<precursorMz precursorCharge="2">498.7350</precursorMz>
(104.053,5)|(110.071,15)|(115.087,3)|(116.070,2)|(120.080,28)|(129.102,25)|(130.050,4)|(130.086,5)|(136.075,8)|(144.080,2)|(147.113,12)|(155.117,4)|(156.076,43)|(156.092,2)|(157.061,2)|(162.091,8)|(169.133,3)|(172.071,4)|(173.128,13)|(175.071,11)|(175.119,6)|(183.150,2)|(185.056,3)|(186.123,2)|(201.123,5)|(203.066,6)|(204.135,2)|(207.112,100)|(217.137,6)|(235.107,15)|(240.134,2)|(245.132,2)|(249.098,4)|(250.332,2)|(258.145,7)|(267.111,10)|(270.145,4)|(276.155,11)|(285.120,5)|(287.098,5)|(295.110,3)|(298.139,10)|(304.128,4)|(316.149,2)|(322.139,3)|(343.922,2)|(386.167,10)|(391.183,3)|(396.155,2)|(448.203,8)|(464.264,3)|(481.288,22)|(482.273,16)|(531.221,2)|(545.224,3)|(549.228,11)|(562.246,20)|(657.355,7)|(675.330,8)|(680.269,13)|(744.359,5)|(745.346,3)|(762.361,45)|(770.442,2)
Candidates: {"SFSINGDEK": 0.99}
Theoretical neutral mass: 995.4560 Da
Matched intensity: 53%
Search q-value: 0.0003
Neutral mass: 995.455 Da
Order taken from the database: S1-F2
Peak labels: immonium F = 120.08, y1-18 = 129.10, y1-17 = 130.09, y1 = 147.11, int NG = 172.07, int SI-28 = 173.13, int SI = 201.12, a2 = 207.11, b2 = 235.11, y2-18 = 258.15, y2 = 276.16, int NGD = 287.10, b3-18 = 304.13, b3 = 322.14, y3 = 391.18, y4 = 448.20, y5-17 = 545.22, y5 = 562.25, y6 = 675.33, y7 = 762.36

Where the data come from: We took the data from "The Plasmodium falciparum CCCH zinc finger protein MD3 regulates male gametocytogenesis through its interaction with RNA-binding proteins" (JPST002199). The sample was digested using trypsin. Fragmentation | HCD.